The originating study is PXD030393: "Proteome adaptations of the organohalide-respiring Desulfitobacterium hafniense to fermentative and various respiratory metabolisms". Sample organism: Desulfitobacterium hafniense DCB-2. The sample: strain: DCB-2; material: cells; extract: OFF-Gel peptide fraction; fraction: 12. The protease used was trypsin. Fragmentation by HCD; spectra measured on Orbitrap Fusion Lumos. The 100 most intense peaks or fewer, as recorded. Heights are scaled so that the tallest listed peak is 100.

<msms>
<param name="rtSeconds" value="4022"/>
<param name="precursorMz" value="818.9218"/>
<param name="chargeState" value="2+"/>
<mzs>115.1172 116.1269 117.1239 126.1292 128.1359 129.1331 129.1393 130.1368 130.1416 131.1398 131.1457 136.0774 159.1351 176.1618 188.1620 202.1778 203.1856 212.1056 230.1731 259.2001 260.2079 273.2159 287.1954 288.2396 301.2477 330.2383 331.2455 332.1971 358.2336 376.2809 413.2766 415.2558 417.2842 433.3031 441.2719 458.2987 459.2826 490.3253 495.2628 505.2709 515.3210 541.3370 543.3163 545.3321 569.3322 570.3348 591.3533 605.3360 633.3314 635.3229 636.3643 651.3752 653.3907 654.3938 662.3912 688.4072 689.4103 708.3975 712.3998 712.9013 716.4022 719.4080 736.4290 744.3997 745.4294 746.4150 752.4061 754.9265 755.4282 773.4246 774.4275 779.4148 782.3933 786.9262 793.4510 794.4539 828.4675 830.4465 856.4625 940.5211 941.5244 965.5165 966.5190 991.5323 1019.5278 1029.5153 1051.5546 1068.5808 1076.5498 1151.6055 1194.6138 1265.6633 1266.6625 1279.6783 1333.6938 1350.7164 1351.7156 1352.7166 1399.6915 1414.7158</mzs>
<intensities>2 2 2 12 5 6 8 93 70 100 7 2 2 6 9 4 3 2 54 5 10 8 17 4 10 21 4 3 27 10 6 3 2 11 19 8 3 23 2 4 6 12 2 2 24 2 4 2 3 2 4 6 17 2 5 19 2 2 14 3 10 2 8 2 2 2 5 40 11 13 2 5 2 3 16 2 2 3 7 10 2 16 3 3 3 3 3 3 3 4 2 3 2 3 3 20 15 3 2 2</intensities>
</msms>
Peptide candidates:
#1 [TMT6plex]-GAM[Oxidation]QFGM[Oxidation]YGGK[TMT6plex] 99%
Chemical formula: C66[13C]8H115N15[15N]2O20S2
Error: +8.3 ppm
Backbone bonds with an ion: 8 of 10
Taxon: Desulfitobacterium hafniense
Observed mass: 1635.829 Da
Fragment annotation: tag reporter (131.14), tag reporter (130.14), tag reporter (130.14), tag ion (230.17), b2 (358.23), b4-CH4SO (569.33), y3 (490.33), a2 (330.24), b3-CH4SO (441.27), y4 (653.39), b1 (287.20), y6-CH4SO (793.45), b6-CH4SO (773.42), tag reporter (126.13), y2 (433.30), y1 (376.28), b5-CH4SO (716.40), y7-CH4SO (940.52), tag reporter (129.14), y5-CH4SO (736.43), tag reporter (131.15), tag reporter (129.13), a1 (259.20), tag reporter (128.14), y4-NH3 (636.36), b3 (505.27), precursor-CH4SO++ (786.93), y8-CH4SO (1068.58), b4 (633.33), a4 (605.34), y6-CH4SO M+1 (794.45), b4-CH4SO M+1 (570.33), Y immonium (136.08), y7-CH4SO M+1 (941.52), y4 M+1 (654.39), b6-CH4SO M+1 (774.43)